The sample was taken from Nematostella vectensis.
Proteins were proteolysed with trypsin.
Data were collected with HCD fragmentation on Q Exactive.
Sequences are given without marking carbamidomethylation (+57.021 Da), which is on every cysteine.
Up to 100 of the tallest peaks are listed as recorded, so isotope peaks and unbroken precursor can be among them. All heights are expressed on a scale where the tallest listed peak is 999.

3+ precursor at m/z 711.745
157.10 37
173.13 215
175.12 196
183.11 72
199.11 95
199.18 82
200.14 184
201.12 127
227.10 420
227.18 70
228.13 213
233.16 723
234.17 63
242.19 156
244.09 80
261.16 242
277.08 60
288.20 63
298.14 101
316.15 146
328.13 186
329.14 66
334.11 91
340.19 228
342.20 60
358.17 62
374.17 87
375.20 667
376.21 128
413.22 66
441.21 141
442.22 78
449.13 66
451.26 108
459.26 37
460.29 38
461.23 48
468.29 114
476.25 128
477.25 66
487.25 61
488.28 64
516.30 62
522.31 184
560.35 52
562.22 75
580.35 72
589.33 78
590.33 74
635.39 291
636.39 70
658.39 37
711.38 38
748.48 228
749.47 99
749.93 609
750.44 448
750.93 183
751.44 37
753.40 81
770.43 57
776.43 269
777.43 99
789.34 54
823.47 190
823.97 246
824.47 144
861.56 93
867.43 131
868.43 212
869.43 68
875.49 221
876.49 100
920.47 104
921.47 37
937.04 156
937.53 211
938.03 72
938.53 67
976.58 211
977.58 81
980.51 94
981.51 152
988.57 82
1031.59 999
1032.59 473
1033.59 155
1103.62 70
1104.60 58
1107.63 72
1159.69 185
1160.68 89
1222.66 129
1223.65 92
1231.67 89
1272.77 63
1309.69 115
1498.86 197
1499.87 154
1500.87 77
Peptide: FINLFPEIKPYIQEILR, probability 90%
Modifications: none; Chemical formula: C104H161N23O25; Monoisotopic mass: 2132.2034 Da; Protein's organism: Nematostella vectensis; Residues whose order the peaks leave open: F1-I2, P6-E7, P10-I12, Q13-I15
Annotation:
  175.12 y1
  233.16 a2
  234.17 a2 isotope
  261.16 b2
  288.20 y2
  340.19 internal PEI
  358.17 b3-NH3
  374.17 internal FPE
  375.20 b3
  376.21 b3 isotope
  459.26 y7-NH3 2+
  460.29 a4
  487.25 internal LFPE
  488.28 b4
  516.30 y8 2+
  580.35 y9 2+
  658.39 y5
  749.93 y12 2+
  750.44 y12 2+ isotope
  750.93 y12 2+ 2nd isotope
  823.47 y13 2+
  823.97 y13 2+ isotope
  824.47 y13 2+ 2nd isotope
  937.04 y15 2+
  937.53 y15 2+ isotope
  938.03 y15 2+ 2nd isotope
  938.53 y15 2+ 3rd isotope
  1031.59 y8
  1032.59 y8 isotope
  1033.59 y8 2nd isotope
  1159.69 y9
  1272.77 y10
  1498.86 y12
  1499.87 y12 isotope
  1500.87 y12 2nd isotope